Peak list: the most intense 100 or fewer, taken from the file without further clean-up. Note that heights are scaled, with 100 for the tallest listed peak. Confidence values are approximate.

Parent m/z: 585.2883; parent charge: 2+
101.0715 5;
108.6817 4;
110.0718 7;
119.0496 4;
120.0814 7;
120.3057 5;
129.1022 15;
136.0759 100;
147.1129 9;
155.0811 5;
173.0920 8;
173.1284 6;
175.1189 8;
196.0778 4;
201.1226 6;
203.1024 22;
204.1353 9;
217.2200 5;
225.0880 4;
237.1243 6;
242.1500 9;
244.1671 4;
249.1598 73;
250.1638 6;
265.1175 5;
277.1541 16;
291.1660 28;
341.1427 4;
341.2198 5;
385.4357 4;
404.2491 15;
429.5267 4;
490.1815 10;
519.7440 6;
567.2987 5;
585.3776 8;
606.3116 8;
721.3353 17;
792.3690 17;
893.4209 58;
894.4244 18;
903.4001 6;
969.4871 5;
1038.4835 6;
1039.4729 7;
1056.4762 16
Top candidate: IYTADSDISGK, confident
Monoisotopic mass: 1168.5612 Da | Precursor mass error: +0.7 ppm | Cleavages seen: 9 of 10 | Neutral mass: 1168.562 Da | Termini: one end was not made by the enzyme | Order not shown by the fragments: S6-D7
Peak annotations:
- 129.1022: y1-18
- 136.0759: immonium Y
- 147.1129: y1
- 155.0811: int. TA-18
- 173.0920: int. TA
- 173.1284: int. IS-28
- 201.1226: int. IS
- 204.1353: y2
- 237.1243: int. YT-28
- 249.1598: a2
- 250.1638: a2 M+1
- 265.1175: int. YT
- 277.1541: b2
- 291.1660: y3
- 404.2491: y4
- 519.7440: y10-18^2
- 606.3116: y6
- 721.3353: y7
- 792.3690: y8
- 893.4209: y9
- 894.4244: y9 M+1
- 1038.4835: y10-18
- 1056.4762: y10

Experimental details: Proteins were cut into peptides with trypsin. Note that the data were acquired on Q Exactive HF with HCD fragmentation.